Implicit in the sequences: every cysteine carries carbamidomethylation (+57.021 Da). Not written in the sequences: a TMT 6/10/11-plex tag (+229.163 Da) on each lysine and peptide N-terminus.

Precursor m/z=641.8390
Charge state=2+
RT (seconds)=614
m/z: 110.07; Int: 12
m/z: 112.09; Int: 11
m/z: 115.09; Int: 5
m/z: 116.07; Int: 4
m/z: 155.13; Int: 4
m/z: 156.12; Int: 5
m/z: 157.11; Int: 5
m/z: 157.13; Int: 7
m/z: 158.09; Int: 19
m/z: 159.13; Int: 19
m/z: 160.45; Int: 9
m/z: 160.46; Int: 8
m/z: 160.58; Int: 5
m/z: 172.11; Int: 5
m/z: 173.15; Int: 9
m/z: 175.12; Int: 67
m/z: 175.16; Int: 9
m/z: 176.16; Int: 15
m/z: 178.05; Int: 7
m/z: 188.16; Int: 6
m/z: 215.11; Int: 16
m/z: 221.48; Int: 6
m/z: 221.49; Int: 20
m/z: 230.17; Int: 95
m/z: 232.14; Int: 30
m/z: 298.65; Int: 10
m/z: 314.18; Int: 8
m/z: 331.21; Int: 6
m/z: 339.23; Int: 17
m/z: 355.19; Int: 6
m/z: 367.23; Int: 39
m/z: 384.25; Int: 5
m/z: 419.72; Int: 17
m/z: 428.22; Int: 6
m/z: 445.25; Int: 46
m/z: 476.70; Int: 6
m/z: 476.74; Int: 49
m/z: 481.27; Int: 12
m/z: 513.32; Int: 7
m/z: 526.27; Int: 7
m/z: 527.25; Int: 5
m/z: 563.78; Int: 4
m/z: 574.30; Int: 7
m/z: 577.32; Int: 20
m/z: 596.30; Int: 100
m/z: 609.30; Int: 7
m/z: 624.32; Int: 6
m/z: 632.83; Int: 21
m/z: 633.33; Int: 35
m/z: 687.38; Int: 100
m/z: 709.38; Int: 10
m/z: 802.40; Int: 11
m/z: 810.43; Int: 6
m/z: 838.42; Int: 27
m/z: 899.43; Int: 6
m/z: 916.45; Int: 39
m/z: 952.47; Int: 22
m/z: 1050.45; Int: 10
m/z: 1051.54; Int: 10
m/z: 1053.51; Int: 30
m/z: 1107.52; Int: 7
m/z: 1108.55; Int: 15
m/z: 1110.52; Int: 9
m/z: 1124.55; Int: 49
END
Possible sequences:
- HNDLENVGR | 99%
Modified residues: only the fixed ones | Elemental formula: C50[13C]4H88N17[15N]O18 | Calculated monoisotopic mass: 1281.6629 Da | Mass error: +0.5 ppm | Share of listed intensity explained: 73% | Bond coverage: 8 of 8 | From protein: Alanine--tRNA ligase (alaS, A0ABX6NMT4) | Location: 76-84 | Organism: Oceanidesulfovibrio marinus | Precursor neutral mass: 1281.663 Da | Residues the ladder does not order: none
Identified fragments:
110.07: imm(H)
112.09: imm(R-NH3)
157.11: y1-H2O
158.09: y1-NH3
175.12: y1
215.11: y2-NH3
230.17: cleaved tag
232.14: y2
314.18: y3-NH3
331.21: y3
339.23: a1
355.19: b4++
367.23: b1
419.72: b5++
428.22: y4-NH3
445.25: y4
476.74: b6++
481.27: b2
526.27: b7++
574.30: y5
596.30: b3
632.83: precursor-H2O++
633.33: precursor-NH3++
687.38: y6
709.38: b4
802.40: y7
810.43: a5
838.42: b5
899.43: y8-NH3
916.45: y8
952.47: b6
1051.54: b7
1108.55: b8

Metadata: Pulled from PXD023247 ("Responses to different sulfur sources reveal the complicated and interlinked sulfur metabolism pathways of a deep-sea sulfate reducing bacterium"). The sample is from Oceanidesulfovibrio marinus. Experimental condition: run type: fraction series; strain: CS1; material: cells. Protease used: trypsin. MS instrument: Q Exactive Plus | fragmentation: HCD.